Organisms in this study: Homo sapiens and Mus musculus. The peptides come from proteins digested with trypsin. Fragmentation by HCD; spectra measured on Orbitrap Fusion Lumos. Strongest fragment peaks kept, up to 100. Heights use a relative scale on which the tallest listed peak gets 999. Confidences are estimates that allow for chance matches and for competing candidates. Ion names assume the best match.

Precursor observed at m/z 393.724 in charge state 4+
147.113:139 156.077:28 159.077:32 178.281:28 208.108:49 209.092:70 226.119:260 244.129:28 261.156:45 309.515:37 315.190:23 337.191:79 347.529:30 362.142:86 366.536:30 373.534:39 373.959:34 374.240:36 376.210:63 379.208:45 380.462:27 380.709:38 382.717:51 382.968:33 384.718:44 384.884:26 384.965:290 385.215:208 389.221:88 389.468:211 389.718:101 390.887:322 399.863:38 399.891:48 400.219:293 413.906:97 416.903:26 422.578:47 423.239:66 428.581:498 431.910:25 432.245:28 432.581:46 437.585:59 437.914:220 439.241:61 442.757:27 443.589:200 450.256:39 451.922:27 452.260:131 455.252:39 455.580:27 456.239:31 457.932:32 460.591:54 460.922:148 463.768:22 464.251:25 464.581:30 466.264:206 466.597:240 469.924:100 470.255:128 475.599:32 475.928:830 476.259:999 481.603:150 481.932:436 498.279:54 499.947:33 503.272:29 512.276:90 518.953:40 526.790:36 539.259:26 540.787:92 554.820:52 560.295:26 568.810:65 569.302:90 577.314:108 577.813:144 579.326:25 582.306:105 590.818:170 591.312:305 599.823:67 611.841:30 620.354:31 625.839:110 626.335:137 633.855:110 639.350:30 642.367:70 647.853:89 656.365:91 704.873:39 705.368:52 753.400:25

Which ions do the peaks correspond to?
476.259: b13(3+) M+1; 475.928: b13(3+); 591.312: b11-17(2+); 400.219: b11(3+); 437.914: b12(3+); 389.468: precursor-17(4+); 590.818: b11-18(2+); 147.113: y1; 389.718: precursor-17(4+) M+1; 540.787: b10-17(2+); 656.365: b12(2+); 512.276: b9-17(2+); 647.853: b12-17(2+); 389.221: precursor-18(4+); 337.191: b6(2+); 599.823: b11(2+); 705.368: b13-17(2+) M+1; 261.156: y2; 450.256: y8(2+); 704.873: b13-17(2+); 455.252: b8-17(2+); 309.515: b8(3+); 374.240: y3; 159.077: b2; 347.529: b9(3+); 366.536: b10(3+); 244.129: y2-17; 753.400: b7-17; 463.768: b8(2+)

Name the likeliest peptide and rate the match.
GTTRTRPRNGTLNK (very high, 99%)

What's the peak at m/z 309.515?
At m/z 309.515: b8(3+), corresponding to the first 8 residues (GTTRTRPR), charge 3+.